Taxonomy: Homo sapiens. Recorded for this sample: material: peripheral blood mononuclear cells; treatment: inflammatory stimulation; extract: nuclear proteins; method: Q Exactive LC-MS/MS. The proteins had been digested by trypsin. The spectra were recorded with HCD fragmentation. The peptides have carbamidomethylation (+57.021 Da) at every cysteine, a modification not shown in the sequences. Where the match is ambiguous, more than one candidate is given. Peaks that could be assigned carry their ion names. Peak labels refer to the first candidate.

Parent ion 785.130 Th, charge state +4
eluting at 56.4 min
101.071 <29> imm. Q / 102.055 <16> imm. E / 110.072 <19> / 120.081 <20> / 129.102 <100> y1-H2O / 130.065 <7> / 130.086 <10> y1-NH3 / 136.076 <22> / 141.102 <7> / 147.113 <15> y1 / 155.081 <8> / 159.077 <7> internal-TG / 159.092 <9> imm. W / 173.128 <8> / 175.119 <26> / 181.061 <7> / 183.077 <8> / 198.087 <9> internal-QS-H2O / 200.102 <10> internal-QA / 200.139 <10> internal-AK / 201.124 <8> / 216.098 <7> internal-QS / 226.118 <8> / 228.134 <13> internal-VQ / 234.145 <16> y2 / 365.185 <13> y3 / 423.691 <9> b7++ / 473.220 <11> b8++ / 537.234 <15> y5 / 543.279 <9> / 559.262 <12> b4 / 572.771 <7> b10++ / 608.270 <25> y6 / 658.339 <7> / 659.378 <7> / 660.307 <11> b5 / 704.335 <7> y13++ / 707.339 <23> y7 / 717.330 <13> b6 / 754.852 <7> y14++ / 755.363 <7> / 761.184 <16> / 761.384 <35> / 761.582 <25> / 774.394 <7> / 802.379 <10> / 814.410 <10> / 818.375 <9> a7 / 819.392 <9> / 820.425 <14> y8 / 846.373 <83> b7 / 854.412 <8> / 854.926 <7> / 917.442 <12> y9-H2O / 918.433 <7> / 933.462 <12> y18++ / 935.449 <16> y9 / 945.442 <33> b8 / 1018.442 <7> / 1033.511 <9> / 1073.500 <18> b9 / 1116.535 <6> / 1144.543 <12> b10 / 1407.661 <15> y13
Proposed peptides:
- SRWETGEVQAQSAAKTPSCKDIVAGDMSK | 0.99
Chemical formula: C130H213N39O47S2; Calculated mass: 3136.4917 Da; Backbone bonds with an ion: 18 of 28; Source protein: Lymphocyte-specific protein 1 (LSP1, P33241); Position in protein: 265-293; Precursor neutral mass: 3136.491 Da